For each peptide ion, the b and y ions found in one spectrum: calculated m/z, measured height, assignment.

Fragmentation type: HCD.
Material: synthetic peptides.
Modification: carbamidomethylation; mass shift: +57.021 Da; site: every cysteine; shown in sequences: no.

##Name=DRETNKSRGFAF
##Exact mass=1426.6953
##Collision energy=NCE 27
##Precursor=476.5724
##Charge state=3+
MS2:
166.086 630 "y1"
237.123 90 "y2"
272.135 20 "b2"
401.178 40 "b3"
406.724 40 "y7 2+"
416.201 40 "b7 2+"
494.252 40 "b8 2+"
502.226 60 "b4"
514.270 30 "y9 2+"
522.763 30 "b9 2+"
578.791 10 "y10 2+"
596.297 240 "b10 2+"
597.314 50 "y5"
616.269 90 "b5"
631.815 1000 "b11 2+"
684.346 170 "y6"
812.441 20 "y7"
//

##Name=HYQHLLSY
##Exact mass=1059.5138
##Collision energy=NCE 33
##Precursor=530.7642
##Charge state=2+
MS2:
182.081 370 "y1"
269.113 450 "y2"
283.627 510 "b4 2+"
301.130 110 "b2"
340.169 670 "b5 2+"
382.197 20 "y3"
396.711 190 "b6 2+"
429.188 180 "b3"
440.227 160 "b7 2+"
566.247 1000 "b4"
632.340 20 "y5"
679.331 320 "b5"
792.415 100 "b6"
879.447 20 "b7"
923.462 10 "y7"
//

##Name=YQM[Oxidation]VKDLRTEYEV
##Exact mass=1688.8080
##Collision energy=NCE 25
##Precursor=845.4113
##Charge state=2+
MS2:
292.129 409 "b2"
439.165 364 "b3"
538.233 182 "b4"
640.819 227 "b10 2+"
666.328 45 "b5"
699.850 727 "y11 2+"
722.350 318 "b11 2+"
763.880 273 "y12 2+"
781.355 409 "b6"
786.872 1000 "b12 2+"
796.384 409 "y6"
909.468 545 "y7"
1024.495 409 "y8"
1050.540 91 "b8"
1152.589 455 "y9"
1251.658 227 "y10"
1398.693 136 "y11"
//

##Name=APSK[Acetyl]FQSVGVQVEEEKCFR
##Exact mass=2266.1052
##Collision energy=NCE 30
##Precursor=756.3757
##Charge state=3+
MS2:
169.097 370 "b2"
175.119 150 "y1"
256.129 80 "b3"
322.187 90 "y2"
370.181 80 "y5 2+"
426.235 340 "b4"
472.745 160 "b9 2+"
482.218 250 "y3"
499.224 150 "y7 2+"
522.280 90 "b10 2+"
548.758 290 "y8 2+"
610.313 330 "y4"
612.788 160 "y9 2+"
635.843 70 "b12 2+"
662.322 140 "y10 2+"
690.832 580 "y11 2+"
700.364 110 "b13 2+"
701.362 260 "b6"
739.356 390 "y5"
740.367 150 "y12 2+"
783.883 480 "y13 2+"
788.394 150 "b7"
847.912 540 "y14 2+"
868.398 610 "y6"
887.462 260 "b8"
921.446 830 "y15 2+"
944.484 490 "b9"
997.441 1000 "y7"
1006.499 140 "y16 2+"
1050.015 380 "y17 2+"
1096.509 840 "y8"
1224.568 710 "y9"
1380.658 300 "y11"
//

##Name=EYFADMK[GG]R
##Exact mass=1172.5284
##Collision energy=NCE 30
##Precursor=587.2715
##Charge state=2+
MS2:
175.119 120 "y1"
293.113 310 "b2"
367.684 30 "y5 2+"
417.257 120 "y2"
440.182 50 "b3"
441.219 200 "y6 2+"
522.750 40 "y7 2+"
548.297 370 "y3"
663.324 790 "y4"
734.361 1000 "y5"
881.430 900 "y6"
1044.493 20 "y7"
//

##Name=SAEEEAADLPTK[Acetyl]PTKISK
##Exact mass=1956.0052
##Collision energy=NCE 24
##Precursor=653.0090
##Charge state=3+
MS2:
159.076 380 "b2"
234.145 30 "y2"
288.119 170 "b3"
337.216 20 "y6 2+"
417.162 110 "b4"
521.319 290 "y9 2+"
546.204 60 "b5"
577.861 240 "y10 2+"
617.241 30 "b6"
635.374 300 "y11 2+"
670.893 500 "y12 2+"
673.424 90 "y6"
688.278 10 "b7"
706.411 710 "y13 2+"
770.933 670 "y14 2+"
803.305 30 "b8"
835.454 860 "y15 2+"
899.975 1000 "y16 2+"
916.389 20 "b9"
935.494 40 "y17 2+"
944.578 20 "y8"
1041.630 160 "y9"
1154.714 40 "y10"
//

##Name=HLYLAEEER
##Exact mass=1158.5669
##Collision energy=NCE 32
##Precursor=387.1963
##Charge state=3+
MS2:
175.119 770 "y1"
251.150 840 "b2"
304.162 630 "y2"
414.214 1000 "b3"
428.714 40 "b7 2+"
433.204 610 "y3"
527.298 510 "b4"
562.247 710 "y4"
633.284 320 "y5"
//

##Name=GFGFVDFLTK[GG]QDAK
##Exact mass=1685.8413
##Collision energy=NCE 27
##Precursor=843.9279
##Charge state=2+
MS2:
147.113 100 "y1"
205.097 220 "b2"
218.150 220 "y2"
262.119 440 "b3"
333.177 160 "y3"
409.187 360 "b4"
461.235 220 "y4"
508.255 200 "b5"
532.790 30 "y8 2+"
590.304 40 "y9 2+"
623.282 130 "b6"
639.838 110 "y10 2+"
703.373 330 "y5"
713.372 100 "y11 2+"
741.883 230 "y12 2+"
770.351 100 "b7"
804.421 760 "y6"
815.417 60 "y13 2+"
883.435 80 "b8"
917.505 510 "y7"
984.483 40 "b9"
1064.573 400 "y8"
1179.600 1000 "y9"
1226.620 40 "b10"
1278.669 520 "y10"
1354.679 30 "b11"
1425.737 30 "y11"
1469.706 40 "b12"
1482.759 60 "y12"
1540.743 20 "b13"
//

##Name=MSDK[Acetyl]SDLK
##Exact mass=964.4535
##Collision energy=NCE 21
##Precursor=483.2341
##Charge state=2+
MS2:
147.113 90 "y1"
219.080 250 "b2"
260.197 350 "y2"
334.107 40 "b3"
374.198 40 "y6 2+"
375.224 20 "y3"
417.714 60 "y7 2+"
462.256 110 "y4"
504.212 60 "b4"
632.361 100 "y5"
706.271 210 "b6"
747.388 520 "y6"
819.355 20 "b7"
834.420 1000 "y7"
//

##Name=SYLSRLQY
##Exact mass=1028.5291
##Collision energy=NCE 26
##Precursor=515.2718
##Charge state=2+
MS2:
182.081 140 "y1"
251.103 500 "b2"
310.140 20 "y2"
364.187 70 "b3"
390.224 60 "y6 2+"
423.224 50 "y3"
424.735 40 "b7 2+"
451.219 10 "b4"
471.756 30 "y7 2+"
579.325 50 "y4"
607.320 60 "b5"
666.357 520 "y5"
720.404 80 "b6"
779.441 1000 "y6"
848.462 180 "b7"
942.504 10 "y7"
//

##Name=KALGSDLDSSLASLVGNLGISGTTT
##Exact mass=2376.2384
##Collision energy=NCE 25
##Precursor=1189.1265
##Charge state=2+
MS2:
221.113 232 "y2"
313.223 168 "b3"
322.161 74 "y3"
370.245 74 "b4"
379.182 63 "y4"
457.277 74 "b5"
466.214 863 "y5"
572.304 179 "b6"
579.298 274 "y6"
636.320 769 "y7"
685.388 284 "b7"
729.396 74 "b15 2+"
749.404 421 "y8"
757.907 53 "b16 2+"
800.415 411 "b8"
814.928 179 "b17 2+"
863.447 137 "y9"
871.470 589 "b18 2+"
887.447 158 "b9"
899.981 516 "b19 2+"
920.468 1000 "y10"
956.523 337 "b20 2+"
974.479 200 "b10"
1000.039 274 "b21 2+"
1019.537 568 "y11"
1028.550 147 "b22 2+"
1079.073 189 "b23 2+"
1087.563 621 "b11"
1129.597 211 "b24 2+"
1132.621 200 "y12"
1158.600 842 "b12"
1219.653 189 "y13"
1245.632 242 "b13"
1290.690 105 "y14"
1358.716 379 "b14"
1457.785 674 "b15"
1514.806 63 "b16"
//